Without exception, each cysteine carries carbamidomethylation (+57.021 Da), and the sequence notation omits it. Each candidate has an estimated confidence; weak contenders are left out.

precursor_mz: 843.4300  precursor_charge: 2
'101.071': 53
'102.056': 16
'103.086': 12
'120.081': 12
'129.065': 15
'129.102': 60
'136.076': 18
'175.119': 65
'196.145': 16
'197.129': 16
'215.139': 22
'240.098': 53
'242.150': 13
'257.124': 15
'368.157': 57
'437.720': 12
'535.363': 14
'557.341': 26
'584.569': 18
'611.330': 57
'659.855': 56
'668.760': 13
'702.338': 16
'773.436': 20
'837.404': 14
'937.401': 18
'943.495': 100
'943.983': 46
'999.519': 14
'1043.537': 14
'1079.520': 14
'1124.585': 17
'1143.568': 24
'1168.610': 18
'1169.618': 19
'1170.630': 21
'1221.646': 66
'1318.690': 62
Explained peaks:
535.363 y4
1124.585 y9
1221.646 y10 +P
611.330 y10^2+
1318.690 y11 +P
659.855 y11^2+
240.098 b2 +[Gln->pyro-Glu]-QQ
368.157 b3 +Q
129.102 y1-18
101.071 imm. Q
102.056 imm. E
120.081 imm. F
Call: [Gln->pyro-Glu]-QQQPPPETFDFKIK, probability 90%
Molecular formula: C79H116N18O23
Calculated mass: 1684.8461 Da
Error: -0.4 ppm
Matched intensity: 47%
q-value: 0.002
Species: Homo sapiens

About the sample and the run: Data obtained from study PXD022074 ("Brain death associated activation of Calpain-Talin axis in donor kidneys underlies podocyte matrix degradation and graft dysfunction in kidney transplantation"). The material is from Homo sapiens. Sample conditions: run type: fraction series; material: kidney cortex biopsy, pooled; fraction: gel slice 06. The proteins were cleaved with trypsin. Mass spectrometer: Q Exactive HF.